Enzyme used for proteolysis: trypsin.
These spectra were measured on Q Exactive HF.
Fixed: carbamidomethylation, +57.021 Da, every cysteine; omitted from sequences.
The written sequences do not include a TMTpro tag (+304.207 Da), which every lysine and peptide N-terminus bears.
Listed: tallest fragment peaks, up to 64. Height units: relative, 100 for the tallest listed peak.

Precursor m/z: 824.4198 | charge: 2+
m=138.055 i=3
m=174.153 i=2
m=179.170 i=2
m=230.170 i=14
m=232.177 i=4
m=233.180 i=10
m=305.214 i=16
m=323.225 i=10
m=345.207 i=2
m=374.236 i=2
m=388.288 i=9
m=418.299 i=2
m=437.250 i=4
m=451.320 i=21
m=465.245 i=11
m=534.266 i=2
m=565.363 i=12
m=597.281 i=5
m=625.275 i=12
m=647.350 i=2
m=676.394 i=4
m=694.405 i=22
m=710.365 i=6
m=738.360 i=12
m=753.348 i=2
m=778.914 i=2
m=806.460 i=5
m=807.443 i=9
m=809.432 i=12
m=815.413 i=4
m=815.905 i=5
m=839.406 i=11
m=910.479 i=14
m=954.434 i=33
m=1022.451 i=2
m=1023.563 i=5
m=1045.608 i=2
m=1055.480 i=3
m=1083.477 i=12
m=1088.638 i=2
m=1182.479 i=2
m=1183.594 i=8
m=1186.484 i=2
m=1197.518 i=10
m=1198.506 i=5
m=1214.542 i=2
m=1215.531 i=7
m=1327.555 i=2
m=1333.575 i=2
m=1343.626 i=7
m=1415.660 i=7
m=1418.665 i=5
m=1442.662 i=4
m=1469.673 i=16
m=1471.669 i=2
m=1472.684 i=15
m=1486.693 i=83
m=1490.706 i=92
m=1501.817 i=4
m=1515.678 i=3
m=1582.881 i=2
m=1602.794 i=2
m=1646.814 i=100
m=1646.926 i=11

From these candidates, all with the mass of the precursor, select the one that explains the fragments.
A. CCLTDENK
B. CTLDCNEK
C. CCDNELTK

A, namely CCLTDENK. The number of matched b and y ions is 14 for A, 6 for B and 6 for C.

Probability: 0.99
Peak labels: 305.214 -> whole tag, 437.250 -> a1, 451.320 -> y1, 465.245 -> b1, 565.363 -> y2, 597.281 -> a2, 625.275 -> b2, 676.394 -> y3-H2O, 694.405 -> y3, 710.365 -> a3, 738.360 -> b3, 809.432 -> y4, 815.413 -> precursor-H2O++, 815.905 -> precursor-NH3++, 839.406 -> b4, 910.479 -> y5, 954.434 -> b5, 1023.563 -> y6, 1055.480 -> a6, 1083.477 -> b6, 1183.594 -> y7, 1197.518 -> b7